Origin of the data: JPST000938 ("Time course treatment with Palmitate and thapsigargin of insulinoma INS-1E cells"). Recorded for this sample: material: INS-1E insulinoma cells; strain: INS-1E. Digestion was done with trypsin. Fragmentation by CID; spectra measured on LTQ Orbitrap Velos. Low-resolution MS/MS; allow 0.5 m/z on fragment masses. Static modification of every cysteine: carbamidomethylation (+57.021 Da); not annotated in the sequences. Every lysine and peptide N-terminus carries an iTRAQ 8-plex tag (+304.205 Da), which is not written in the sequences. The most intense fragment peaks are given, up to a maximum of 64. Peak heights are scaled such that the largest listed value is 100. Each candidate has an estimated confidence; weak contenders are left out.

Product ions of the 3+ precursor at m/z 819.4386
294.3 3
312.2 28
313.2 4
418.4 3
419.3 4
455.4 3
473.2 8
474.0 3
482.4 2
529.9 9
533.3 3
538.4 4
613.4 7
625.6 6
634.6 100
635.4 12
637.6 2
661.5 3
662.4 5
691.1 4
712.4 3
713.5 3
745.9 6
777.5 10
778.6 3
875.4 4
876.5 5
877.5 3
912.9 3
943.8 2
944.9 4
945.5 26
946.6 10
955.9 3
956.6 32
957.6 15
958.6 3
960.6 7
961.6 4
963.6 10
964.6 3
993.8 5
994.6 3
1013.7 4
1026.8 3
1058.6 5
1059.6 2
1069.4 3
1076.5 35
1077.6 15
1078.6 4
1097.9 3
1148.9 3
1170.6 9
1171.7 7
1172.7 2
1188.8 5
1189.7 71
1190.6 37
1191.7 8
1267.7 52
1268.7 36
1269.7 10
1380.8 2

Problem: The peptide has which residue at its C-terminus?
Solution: Arginine, i.e. R.

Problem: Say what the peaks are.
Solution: 634.6 = y11²⁺, 1189.7 = b8, 1267.7 = y11, 1190.6 = b8 iso1, 1268.7 = y11 iso1, 1076.5 = b7, 312.2 = y2, 945.5 = b6-H2O, 1077.6 = b7 iso1, 777.5 = b4, 963.6 = b6, 946.6 = b6-H2O iso1, 1170.6 = y10, 960.6 = y8, 613.4 = y5, 876.5 = b5, 662.4 = b3, 1058.6 = b7-H2O, 691.1 = y12²⁺, 419.3 = b1, 961.6 = y8 iso1, 964.6 = b6 iso1, 712.4 = y6, 778.6 = b4 iso1, 533.3 = b2, 877.5 = b5 iso1, 1380.8 = y12

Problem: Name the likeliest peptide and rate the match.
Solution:
  NNEDVSIIPPLFTVSVDHR	high

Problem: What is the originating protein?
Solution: Translocon-associated protein subunit delta (Ssr4, Q07984, Rattus norvegicus), residues 121 to 139.

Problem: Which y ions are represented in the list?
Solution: y2, y5, y6, y8, y10, y11 and y12.

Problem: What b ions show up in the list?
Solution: b1, b2, b3, b4, b5, b6, b7 and b8.